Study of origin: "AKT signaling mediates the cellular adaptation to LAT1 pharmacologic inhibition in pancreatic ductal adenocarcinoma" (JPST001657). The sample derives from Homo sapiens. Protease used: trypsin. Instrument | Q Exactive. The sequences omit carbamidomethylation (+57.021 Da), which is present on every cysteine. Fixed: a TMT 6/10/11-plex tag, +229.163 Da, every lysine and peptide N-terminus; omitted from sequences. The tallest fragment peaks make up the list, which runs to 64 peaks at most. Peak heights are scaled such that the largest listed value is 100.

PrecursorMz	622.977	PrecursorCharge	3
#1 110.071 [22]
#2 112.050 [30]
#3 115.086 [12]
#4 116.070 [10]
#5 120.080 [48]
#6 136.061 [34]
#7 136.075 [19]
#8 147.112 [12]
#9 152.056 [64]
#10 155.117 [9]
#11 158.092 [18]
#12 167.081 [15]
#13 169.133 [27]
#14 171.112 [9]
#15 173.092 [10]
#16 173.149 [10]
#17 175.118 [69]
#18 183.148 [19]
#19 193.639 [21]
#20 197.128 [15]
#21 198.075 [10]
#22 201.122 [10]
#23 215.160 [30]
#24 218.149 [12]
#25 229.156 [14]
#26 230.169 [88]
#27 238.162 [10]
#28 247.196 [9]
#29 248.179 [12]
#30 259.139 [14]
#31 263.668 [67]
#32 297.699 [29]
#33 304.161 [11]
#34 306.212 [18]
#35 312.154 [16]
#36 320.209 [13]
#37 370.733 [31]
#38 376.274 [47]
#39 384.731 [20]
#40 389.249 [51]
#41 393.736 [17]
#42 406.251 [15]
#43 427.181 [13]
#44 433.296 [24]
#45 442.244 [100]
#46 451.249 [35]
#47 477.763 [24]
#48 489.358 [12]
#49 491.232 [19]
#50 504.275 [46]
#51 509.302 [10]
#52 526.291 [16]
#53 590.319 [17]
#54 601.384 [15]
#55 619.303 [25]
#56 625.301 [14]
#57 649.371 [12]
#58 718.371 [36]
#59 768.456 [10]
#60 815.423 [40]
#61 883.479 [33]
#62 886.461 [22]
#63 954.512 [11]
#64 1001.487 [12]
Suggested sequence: RAS[Phospho]LEDAPVDDLTR 99%
Formula: C72[13C]4H129N21[15N]O30P
Calculated mass: 1865.9087 Da
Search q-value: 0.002
From protein: Zinc finger CCCH-type antiviral protein 1 (ZC3HAV1, Q7Z2W4)
Protein positions: 282-295
Protein's organism: Homo sapiens
Observed mass: 1865.909 Da
Specificity: one end was not made by the enzyme
Peaks accounted for:
#1 110.071 [22] "n/a"
#2 112.050 [30] "n/a"
#3 115.086 [12] "n/a"
#4 116.070 [10] "n/a"
#5 120.080 [48] "n/a"
#6 136.061 [34] "n/a"
#7 136.075 [19] "n/a"
#8 147.112 [12] "n/a"
#9 152.056 [64] "n/a"
#10 155.117 [9] "n/a"
#11 158.092 [18] "y1-NH3"
#12 167.081 [15] "n/a"
#13 169.133 [27] "internal PV-CO"
#14 171.112 [9] "n/a"
#15 173.092 [10] "n/a"
#16 173.149 [10] "n/a"
#17 175.118 [69] "y1"
#18 183.148 [19] "n/a"
#19 193.639 [21] "b1^2+"
#20 197.128 [15] "internal PV"
#21 198.075 [10] "n/a"
#22 201.122 [10] "n/a"
#23 215.160 [30] "n/a"
#24 218.149 [12] "n/a"
#25 229.156 [14] "b2^2+"
#26 230.169 [88] "whole tag"
#27 238.162 [10] "n/a"
#28 247.196 [9] "n/a"
#29 248.179 [12] "n/a"
#30 259.139 [14] "y2-NH3"
#31 263.668 [67] "b3-H3PO4^2+"
#32 297.699 [29] "n/a"
#33 304.161 [11] "n/a"
#34 306.212 [18] "n/a"
#35 312.154 [16] "internal PVD"
#36 320.209 [13] "b4-H3PO4^2+"
#37 370.733 [31] "n/a"
#38 376.274 [47] "n/a"
#39 384.731 [20] "b5-H3PO4^2+"
#40 389.249 [51] "y3"
#41 393.736 [17] "n/a"
#42 406.251 [15] "n/a"
#43 427.181 [13] "internal PVDD"
#44 433.296 [24] "n/a"
#45 442.244 [100] "b6-H3PO4^2+"
#46 451.249 [35] "n/a"
#47 477.763 [24] "b7-H3PO4^2+"
#48 489.358 [12] "n/a"
#49 491.232 [19] "b6^2+"
#50 504.275 [46] "y4"
#51 509.302 [10] "n/a"
#52 526.291 [16] "b8-H3PO4^2+"
#53 590.319 [17] "p-H3PO4^3+"
#54 601.384 [15] "n/a"
#55 619.303 [25] "y5"
#56 625.301 [14] "n/a"
#57 649.371 [12] "n/a"
#58 718.371 [36] "y6"
#59 768.456 [10] "b5-H3PO4"
#60 815.423 [40] "y7"
#61 883.479 [33] "b6-H3PO4"
#62 886.461 [22] "y8"
#63 954.512 [11] "b7-H3PO4"
#64 1001.487 [12] "y9"